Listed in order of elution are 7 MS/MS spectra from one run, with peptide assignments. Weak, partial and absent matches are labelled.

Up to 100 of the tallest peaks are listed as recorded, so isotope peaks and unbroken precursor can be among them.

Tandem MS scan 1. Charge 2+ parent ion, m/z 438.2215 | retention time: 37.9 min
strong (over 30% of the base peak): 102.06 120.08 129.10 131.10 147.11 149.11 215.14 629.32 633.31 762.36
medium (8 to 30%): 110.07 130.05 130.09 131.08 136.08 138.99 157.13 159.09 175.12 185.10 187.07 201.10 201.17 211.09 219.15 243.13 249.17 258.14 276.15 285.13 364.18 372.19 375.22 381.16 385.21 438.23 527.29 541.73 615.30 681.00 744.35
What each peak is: 102.06 imm(E); 129.10 y1-H2O; 130.09 y1-NH3; 147.11 y1; 215.14 a2; 243.13 b2; 258.14 y2-H2O; 276.15 y2; 375.22 y3; 615.30 y5-H2O; 633.31 y5; 744.35 y6-H2O; 762.36 y6
Ranking:
1) LEEEVEK: 90%

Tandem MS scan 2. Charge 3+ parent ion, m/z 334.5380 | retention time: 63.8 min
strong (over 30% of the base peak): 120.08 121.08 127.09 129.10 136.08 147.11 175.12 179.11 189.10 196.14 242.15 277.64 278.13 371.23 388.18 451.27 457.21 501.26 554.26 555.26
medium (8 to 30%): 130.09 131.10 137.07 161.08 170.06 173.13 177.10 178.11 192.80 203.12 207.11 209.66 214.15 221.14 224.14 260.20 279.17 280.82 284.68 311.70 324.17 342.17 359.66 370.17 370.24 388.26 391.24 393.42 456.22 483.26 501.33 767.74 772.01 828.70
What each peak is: 129.10 y1-H2O; 130.09 y1-NH3; 147.11 y1; 260.20 y2; 370.17 b4-H2O; 370.24 y3-H2O; 371.23 y3-NH3; 388.18 b4; 388.26 y3; 483.26 b5-H2O; 501.26 b5; 501.33 y4
Ranking:
1) KGSDLIQIK: 98%
Protein: Pyruvate kinase (PHYPA_031193, A0A2K1I9U4)
Organism: Physcomitrium patens

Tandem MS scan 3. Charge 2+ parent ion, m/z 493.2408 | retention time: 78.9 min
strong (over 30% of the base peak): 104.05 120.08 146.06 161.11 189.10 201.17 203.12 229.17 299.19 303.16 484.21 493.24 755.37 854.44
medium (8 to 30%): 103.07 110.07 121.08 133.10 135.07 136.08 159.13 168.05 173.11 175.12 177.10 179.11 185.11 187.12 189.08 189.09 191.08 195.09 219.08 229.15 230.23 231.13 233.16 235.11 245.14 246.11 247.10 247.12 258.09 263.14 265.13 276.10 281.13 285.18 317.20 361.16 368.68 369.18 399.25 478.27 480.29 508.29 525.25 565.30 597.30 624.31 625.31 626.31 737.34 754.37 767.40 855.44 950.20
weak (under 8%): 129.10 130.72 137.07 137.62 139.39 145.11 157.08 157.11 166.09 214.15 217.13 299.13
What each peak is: 104.05 imm(M); 110.07 imm(H); 191.08 a2; 219.08 b2; 258.09 b3-H2O; 276.10 b3; 484.21 y5; 493.24 parent++; 597.30 y6; 767.40 y8; 854.44 y9; 855.44 y9 13C
Ranking:
1) MSGLIHGPSS: 70%
2) anything else: 30%

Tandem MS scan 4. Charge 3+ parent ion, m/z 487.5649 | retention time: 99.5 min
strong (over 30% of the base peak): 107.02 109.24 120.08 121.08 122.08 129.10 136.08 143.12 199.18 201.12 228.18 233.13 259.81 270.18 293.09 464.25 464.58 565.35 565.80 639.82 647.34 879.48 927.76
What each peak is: -
Ranking: none found

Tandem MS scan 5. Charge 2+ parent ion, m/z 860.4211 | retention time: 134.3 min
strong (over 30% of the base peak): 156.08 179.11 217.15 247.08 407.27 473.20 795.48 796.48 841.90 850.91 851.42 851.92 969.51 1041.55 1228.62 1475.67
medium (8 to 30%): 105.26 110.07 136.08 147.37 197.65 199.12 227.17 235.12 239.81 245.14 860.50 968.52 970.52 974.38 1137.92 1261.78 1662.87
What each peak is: -
Ranking: no confident match

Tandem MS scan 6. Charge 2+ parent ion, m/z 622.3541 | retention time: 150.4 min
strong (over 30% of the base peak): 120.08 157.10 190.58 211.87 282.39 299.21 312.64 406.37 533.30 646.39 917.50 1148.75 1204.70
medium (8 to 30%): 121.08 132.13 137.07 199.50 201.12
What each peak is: 157.10 b2; 533.30 y5; 646.39 y6; 917.50 y9
Ranking:
1) VGGLGDVLTGLSR: 90%

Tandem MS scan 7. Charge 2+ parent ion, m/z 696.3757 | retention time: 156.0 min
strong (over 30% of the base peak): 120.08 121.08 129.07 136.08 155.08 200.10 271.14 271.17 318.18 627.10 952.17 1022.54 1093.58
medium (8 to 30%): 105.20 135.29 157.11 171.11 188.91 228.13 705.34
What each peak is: 129.07 b2; 136.08 imm(Y); 200.10 b3; 1022.54 y8; 1093.58 y9
Ranking:
1) GAAVAYLEEVIEK: 85%
2) anything else: 15%
Protein: PCI domain-containing protein (LOC112292913, A9SCR8)
Organism: Physcomitrium patens

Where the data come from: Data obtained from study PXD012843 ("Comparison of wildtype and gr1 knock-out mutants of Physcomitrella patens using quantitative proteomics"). Species of origin: Physcomitrium patens. 15N metabolic labelling of protonema, mill homogenisation, SDS extraction, FASP tryptic digestion; nanoLC C18 50 cm gradient on Q Exactive Plus, positive mode, top-12 HCD data-dependent acquisition. Sample details: material: protonema; treatment: high light; time: 1 h; mixed genotypes: wild type background (plastid roGFP2 sensor line) and gr1 knockout. Cleaved with trypsin. Fragment ions were generated by HCD.